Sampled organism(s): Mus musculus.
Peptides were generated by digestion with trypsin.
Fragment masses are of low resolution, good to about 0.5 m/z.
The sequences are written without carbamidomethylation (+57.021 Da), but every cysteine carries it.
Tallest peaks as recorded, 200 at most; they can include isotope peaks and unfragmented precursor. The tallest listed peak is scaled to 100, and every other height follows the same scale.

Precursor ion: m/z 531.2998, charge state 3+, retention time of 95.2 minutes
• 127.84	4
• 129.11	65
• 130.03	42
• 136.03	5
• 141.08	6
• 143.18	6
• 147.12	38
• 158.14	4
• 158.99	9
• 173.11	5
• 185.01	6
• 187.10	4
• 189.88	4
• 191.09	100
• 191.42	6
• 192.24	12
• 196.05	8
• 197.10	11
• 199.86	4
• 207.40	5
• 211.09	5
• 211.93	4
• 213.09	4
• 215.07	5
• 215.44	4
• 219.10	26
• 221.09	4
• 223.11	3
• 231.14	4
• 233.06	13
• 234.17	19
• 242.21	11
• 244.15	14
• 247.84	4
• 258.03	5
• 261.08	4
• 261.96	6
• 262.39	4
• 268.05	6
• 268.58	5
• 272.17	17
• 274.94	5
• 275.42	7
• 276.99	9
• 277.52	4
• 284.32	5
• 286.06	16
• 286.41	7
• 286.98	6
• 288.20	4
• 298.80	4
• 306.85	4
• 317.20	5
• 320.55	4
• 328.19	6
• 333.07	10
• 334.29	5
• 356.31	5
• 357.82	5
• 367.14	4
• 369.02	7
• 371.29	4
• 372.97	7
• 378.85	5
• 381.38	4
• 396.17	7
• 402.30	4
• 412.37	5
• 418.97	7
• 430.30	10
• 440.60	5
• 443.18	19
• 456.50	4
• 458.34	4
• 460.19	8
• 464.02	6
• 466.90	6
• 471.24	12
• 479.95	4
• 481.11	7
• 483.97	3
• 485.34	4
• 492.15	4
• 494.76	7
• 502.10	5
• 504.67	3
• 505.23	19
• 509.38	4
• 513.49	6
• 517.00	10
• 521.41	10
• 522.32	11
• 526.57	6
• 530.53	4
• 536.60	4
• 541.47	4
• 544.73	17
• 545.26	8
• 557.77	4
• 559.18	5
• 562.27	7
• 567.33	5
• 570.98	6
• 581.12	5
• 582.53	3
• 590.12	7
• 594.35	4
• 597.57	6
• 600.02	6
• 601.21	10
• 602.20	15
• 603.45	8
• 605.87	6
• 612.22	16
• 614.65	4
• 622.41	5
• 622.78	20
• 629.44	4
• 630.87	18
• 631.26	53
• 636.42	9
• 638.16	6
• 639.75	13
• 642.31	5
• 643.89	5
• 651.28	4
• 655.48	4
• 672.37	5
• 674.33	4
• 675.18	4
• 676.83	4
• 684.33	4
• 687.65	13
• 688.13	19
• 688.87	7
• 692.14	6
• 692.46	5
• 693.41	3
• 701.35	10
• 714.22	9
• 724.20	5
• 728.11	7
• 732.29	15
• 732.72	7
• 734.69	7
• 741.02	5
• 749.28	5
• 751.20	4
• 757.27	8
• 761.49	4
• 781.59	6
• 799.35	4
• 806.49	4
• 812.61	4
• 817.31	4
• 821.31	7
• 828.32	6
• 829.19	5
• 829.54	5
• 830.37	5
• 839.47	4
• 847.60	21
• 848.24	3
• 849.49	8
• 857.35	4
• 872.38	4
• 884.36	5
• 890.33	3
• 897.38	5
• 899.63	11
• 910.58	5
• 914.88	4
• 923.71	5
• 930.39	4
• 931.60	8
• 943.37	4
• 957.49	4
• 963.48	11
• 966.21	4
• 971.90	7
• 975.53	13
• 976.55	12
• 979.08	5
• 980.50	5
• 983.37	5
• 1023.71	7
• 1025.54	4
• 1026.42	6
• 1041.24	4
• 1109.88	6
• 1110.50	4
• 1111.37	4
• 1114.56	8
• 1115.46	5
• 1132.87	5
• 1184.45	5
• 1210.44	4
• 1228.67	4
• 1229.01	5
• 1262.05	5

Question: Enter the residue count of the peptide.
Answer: Number of residues: 14.

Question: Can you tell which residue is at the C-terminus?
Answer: Lysine (K).

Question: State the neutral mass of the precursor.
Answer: Result 1590.878 Da; calc: (m/z − 1.00728) × 3.

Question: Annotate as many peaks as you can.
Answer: 147.12 is y(1); 333.07 is y(2); 505.23 is y(4); 732.29 is y(6); 847.60 is y(7); 975.53 is y(8); 602.20 is y(10)++; 631.26 is y(11)++; 687.65 is y(12)++; 219.10 is b(2); 129.11 is y(1)-H2O; 191.09 is a(2); 544.73 is y(9)++ or b(10)++; 158.99 is imm. W

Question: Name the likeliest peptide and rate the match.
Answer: AFIGDIKDKVTAWK, almost certain

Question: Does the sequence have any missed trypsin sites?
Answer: 2 (after K7 and K9).